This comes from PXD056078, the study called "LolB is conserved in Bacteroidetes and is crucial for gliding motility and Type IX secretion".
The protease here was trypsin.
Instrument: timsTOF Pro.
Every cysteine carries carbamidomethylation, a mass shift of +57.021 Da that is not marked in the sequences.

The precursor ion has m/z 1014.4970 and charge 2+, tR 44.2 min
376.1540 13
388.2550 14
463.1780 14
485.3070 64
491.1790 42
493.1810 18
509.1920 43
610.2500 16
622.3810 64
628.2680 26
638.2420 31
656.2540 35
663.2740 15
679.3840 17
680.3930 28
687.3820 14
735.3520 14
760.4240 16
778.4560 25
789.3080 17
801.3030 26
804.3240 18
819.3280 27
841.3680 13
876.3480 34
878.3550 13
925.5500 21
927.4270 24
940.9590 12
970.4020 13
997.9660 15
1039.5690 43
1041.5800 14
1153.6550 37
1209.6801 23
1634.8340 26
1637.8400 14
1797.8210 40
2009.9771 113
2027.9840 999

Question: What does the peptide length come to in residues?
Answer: The peptide is 17 residues long.

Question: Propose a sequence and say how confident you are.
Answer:
- ETYDFYGINFVGHPQLK (99%)

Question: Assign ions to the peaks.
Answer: 388.26: y3 | 485.31: y4 | 679.38: y6 | 778.46: y7 | 1039.57: y9 | 1209.68: y11 | 1634.83: y14 | 509.19: b4 | 656.25: b5 | 819.33: b6 | 876.35: b7 | 940.96: y16-18^2 | 376.15: b3-18 | 491.18: b4-18 | 638.24: b5-18 | 801.30: b6-18 | 2027.98: prec

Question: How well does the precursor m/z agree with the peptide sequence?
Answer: Referenced to the computed m/z of 1014.4967, the error is +0.3 ppm.

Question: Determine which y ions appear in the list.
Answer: y3, y4, y6, y7, y9, y11 and y14.

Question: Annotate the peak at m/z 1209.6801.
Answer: What appears at m/z 1209.6801 is y11, namely the last 11 residues (GINFVGHPQLK), charge 1+.